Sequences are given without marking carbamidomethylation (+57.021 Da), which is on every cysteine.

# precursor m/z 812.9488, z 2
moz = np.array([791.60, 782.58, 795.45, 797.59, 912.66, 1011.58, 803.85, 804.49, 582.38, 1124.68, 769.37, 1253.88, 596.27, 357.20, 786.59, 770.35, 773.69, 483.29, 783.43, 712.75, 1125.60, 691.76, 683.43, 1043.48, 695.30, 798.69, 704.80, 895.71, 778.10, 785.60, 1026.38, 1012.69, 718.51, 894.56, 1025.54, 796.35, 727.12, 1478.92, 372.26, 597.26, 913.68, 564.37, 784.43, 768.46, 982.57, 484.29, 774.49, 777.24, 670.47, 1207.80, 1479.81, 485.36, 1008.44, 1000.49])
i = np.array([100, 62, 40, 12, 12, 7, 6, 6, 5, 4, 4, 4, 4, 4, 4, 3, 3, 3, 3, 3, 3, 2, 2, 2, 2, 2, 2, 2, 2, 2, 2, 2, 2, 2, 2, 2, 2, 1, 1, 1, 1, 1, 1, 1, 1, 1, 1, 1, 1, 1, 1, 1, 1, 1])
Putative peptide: (+43.01)-EAKELVDNTPKPLK
Estimated probability: 80%
Lower-ranked matches: EAK(+43.01)ELVDNTPKPLK (confidence 5%)
The peaks do not settle the modification site.
Protein match: Large ribosomal subunit protein bL12 (rplL, P02394) | Protein's organism: Bacillus subtilis | Neutral mass: 1623.883 Da
Fragment annotation under the best match: 357.20 is y3 | 582.38 is y5 | 683.43 is y6 | 797.59 is y7 | 912.66 is y8 | 1011.58 is y9 | 1124.68 is y10 | 1043.48 is b9 | 483.29 is b4-H2O | 596.27 is b5-H2O | 695.30 is b6-H2O | 803.85 is prec-H2O++ | 798.69 is y7 isotope | 913.68 is y8 isotope | 1012.69 is y9 isotope | 1125.60 is y10 isotope

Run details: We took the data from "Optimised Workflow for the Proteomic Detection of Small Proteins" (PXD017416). The sample originates from Bacillus subtilis subsp. subtilis str. 168. Recorded for this sample: strain: 168 trp+; material: cells; extract: Lys-C digest; method: LTQ Orbitrap Elite, CID. The peptide ions were fragmented by CID. Low-resolution MS/MS; allow 0.5 m/z on fragment masses.